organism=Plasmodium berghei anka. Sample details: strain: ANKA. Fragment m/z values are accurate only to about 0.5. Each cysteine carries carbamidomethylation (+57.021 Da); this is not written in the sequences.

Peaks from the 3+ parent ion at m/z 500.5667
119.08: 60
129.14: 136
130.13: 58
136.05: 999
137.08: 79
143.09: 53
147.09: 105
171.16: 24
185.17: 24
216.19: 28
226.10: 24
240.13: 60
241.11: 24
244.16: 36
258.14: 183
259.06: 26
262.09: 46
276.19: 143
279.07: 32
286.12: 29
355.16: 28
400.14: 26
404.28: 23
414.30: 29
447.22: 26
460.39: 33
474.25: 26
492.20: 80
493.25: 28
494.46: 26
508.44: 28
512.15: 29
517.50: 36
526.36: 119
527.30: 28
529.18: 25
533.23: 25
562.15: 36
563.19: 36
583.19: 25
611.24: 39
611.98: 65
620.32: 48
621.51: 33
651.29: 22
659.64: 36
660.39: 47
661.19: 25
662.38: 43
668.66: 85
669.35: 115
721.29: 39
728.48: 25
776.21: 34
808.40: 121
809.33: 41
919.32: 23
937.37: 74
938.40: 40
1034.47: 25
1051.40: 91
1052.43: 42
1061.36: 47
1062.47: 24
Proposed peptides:
* YN(+0.98)GINESTKTDEK	99%
Elemental formula: C62H98N16O27
Theoretical neutral mass: 1498.6787 Da
Error: -0.3 ppm
Bond coverage: 9 of 12
Assignments: 129.14 y1-H2O+ | 136.05 Imm-Y | 147.09 y1+ | 258.14 y2-H2O+ | 262.09 b2-NH3+ | 276.19 y2+ | 279.07 b2+ | 474.25 y4-H2O+ | 492.20 y4+ | 493.25 y4+ isotope | 526.36 y9++ | 611.24 y11++ | 620.32 y5+ | 668.66 y12++ or b12-H2O++ | 721.29 y6+ | 808.40 y7+ | 809.33 y7+ isotope | 937.37 y8+ | 938.40 y8+ isotope | 1034.47 y9-NH3+ | 1051.40 y9+ | 1052.43 y9+ isotope